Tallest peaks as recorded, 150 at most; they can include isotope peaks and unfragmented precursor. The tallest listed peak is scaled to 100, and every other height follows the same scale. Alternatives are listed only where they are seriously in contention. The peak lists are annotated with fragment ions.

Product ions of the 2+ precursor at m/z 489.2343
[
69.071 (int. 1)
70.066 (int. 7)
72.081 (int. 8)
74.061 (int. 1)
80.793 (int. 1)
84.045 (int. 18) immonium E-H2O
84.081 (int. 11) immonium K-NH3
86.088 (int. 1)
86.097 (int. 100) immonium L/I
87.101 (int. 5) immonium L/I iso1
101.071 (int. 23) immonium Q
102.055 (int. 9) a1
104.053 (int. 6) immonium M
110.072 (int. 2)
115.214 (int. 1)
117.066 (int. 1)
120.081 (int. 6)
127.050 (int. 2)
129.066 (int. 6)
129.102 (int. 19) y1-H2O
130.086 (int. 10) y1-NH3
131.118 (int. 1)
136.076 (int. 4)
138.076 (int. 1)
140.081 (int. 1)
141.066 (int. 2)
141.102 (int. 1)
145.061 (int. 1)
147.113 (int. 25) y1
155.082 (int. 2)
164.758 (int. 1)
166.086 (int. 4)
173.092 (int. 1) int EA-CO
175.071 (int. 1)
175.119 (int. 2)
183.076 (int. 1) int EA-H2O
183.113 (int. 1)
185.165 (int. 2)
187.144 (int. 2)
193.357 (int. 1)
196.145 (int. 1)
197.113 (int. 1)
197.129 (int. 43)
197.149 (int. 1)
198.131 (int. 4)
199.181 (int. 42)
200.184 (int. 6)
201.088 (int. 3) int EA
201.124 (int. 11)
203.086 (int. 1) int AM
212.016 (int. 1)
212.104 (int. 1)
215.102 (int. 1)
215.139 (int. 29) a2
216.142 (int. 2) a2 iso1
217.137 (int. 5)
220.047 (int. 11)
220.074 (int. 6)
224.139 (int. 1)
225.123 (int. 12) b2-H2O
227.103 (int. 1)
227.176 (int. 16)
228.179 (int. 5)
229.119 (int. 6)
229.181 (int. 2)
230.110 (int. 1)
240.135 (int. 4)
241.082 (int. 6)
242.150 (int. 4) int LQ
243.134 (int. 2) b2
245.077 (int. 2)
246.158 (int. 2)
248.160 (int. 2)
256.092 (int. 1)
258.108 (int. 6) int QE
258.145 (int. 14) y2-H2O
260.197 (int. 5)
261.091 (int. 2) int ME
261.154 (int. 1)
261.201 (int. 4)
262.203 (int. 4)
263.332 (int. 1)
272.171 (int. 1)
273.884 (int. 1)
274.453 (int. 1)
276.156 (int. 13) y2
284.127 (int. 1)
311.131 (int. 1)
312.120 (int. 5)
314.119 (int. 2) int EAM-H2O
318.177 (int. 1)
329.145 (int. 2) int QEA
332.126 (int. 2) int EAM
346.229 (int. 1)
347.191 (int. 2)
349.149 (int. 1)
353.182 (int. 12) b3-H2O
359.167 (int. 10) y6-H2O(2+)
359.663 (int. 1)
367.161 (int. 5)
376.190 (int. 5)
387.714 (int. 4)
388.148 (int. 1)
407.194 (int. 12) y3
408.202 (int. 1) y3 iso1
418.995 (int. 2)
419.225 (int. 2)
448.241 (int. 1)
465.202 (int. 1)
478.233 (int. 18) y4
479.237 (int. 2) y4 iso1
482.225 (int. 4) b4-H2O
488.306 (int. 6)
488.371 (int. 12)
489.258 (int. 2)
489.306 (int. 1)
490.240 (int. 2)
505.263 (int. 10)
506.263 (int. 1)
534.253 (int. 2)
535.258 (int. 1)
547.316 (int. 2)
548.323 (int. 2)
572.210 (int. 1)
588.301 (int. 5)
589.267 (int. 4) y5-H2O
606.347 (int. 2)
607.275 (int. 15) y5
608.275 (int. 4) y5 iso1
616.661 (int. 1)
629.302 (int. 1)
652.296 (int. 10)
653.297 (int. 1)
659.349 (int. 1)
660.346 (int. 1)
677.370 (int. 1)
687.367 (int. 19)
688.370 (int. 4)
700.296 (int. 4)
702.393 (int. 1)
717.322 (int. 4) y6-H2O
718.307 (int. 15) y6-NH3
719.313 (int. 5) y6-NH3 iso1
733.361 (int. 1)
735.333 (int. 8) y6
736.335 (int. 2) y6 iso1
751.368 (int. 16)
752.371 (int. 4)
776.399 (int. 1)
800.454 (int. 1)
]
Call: ELQEAMEK
Est. probability: 0.99
Elemental formula: C40H68N10O16S | Theoretical neutral mass: 976.4535 Da | Precursor error: +0.5 ppm | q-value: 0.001 | Observed mass: 976.454 Da

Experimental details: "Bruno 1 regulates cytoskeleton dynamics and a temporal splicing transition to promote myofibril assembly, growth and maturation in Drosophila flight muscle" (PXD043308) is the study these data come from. Source species: Drosophila melanogaster. Experimental condition: material: flight muscle. Peptides were generated by digestion with trypsin. Fragmentation by HCD; spectra measured on Q Exactive HF.